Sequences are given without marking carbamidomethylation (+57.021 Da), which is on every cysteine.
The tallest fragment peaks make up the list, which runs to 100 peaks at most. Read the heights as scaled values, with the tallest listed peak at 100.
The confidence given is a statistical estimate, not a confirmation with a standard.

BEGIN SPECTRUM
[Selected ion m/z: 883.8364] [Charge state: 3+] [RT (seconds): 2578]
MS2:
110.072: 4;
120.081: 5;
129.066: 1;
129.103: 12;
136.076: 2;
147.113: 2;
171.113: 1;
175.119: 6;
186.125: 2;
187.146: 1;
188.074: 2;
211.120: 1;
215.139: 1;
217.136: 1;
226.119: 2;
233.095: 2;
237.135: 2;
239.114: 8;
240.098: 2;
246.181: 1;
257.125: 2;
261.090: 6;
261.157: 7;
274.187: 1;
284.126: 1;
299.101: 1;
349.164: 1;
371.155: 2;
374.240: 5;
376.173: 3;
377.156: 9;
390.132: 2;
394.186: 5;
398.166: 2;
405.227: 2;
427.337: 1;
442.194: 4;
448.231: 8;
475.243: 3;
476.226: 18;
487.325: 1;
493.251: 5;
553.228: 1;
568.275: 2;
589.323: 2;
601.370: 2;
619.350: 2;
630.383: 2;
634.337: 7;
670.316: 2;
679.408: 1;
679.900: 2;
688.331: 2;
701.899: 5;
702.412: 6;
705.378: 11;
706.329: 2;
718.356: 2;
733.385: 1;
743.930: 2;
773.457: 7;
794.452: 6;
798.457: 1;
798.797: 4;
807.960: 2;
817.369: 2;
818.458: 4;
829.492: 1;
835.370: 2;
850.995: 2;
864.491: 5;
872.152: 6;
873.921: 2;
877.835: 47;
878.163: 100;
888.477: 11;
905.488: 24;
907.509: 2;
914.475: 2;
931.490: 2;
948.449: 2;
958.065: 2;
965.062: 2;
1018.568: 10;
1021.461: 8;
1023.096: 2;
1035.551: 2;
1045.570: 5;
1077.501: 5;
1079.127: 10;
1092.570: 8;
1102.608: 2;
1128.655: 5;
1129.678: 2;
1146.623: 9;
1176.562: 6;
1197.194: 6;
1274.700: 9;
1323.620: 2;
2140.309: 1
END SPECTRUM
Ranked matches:
- QQHVIETLIGKKQQISLATQMVR	very strong
Elemental formula: C115H201N35O34S
Theoretical neutral mass: 2648.4796 Da
Error: +2.9 ppm
Bond coverage: 17 of 22
Observed mass: 2648.487 Da
Residues the ladder does not order: I5-E6, T7-L8, G10-K11, T19-Q20
Ion assignments: y1 (175.12), y2 (274.19), y3 (405.23), y5 (634.34), y6 (705.38), y7 (818.46), y8 (905.49), y9 (1018.57), y10 (1146.62), y11 (1274.70), y12++ (701.90), y14++ (794.45), y15++ (851.00), y17++ (958.07), y19++ (1079.13), y20++ (1128.66), y21++ (1197.19), b2 (257.13), b3 (394.19), b4 (493.25), y8-NH3 (888.48), b2-H2O (239.11), b2-NH3 (240.10), b3-H2O (376.17), b3-NH3 (377.16), b4-H2O (475.24), b4-NH3 (476.23), b6-NH3 (718.36), b8-H2O (931.49), b9-NH3 (1045.57), b10-NH3 (1102.61), b12-H2O++ (679.41), b12-NH3++ (679.90), b13-NH3++ (743.93), b14-NH3++ (807.96), b15-NH3++ (864.49), b16-H2O++ (907.51), precursor-H2O+++ (877.84), precursor-NH3+++ (878.16), internal IG (171.11), internal GK (186.13), internal TL-CO (187.15), internal TL (215.14), internal HV (237.14), Imm-H (110.07)

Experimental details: Organism: Homo sapiens. Proteolysis: trypsin. MS2 fragmentation method: HCD.